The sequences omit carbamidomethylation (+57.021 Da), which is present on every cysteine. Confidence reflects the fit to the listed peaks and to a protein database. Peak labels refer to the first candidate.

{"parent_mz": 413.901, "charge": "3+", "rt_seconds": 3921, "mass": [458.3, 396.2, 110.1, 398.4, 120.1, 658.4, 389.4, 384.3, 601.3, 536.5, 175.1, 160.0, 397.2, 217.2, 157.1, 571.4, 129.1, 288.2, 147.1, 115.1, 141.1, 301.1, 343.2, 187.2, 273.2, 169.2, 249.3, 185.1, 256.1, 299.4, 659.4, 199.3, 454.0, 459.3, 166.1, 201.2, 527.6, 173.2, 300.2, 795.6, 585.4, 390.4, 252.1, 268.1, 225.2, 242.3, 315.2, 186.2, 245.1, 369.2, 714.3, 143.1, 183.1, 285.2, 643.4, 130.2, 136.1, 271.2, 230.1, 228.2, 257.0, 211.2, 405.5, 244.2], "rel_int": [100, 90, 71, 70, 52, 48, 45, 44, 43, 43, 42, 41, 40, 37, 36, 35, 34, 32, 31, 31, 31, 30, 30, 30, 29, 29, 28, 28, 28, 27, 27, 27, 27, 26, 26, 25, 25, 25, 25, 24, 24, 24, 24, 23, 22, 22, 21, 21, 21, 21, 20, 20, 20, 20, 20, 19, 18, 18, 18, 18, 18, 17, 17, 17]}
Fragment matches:
175.1 → y1 +R
288.2 → y2 +I
201.2 → y3++ +I
458.3 → y4 +G
571.4 → y5 +L
658.4 → y6 +S
795.6 → y7 +H
398.4 → y7++
536.5 → y9++ +FE
169.2 → b2 +AP
157.1 → y1-H2O
271.2 → y2-NH3
141.1 → a2
110.1 → imm(H)
120.1 → imm(F)
459.3 → y4 13C
659.4 → y6 13C
Hits: {"APFEHSLGIIR": "99%"}
Formula: C57H90N16O15 | Calculated mass: 1238.6772 Da | Intensity explained: 36% | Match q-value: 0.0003 | Order taken from the database: A1-P2, F3-E4

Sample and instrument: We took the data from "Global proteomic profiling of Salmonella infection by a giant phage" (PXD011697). The material is from Salmonella phage SPN3US. Sample details: material: cells; medium: M9CA medium with glucose. enzyme=trypsin. Measurements were performed with Orbitrap Fusion Lumos as the instrument. Fragment tolerance: 0.5 m/z.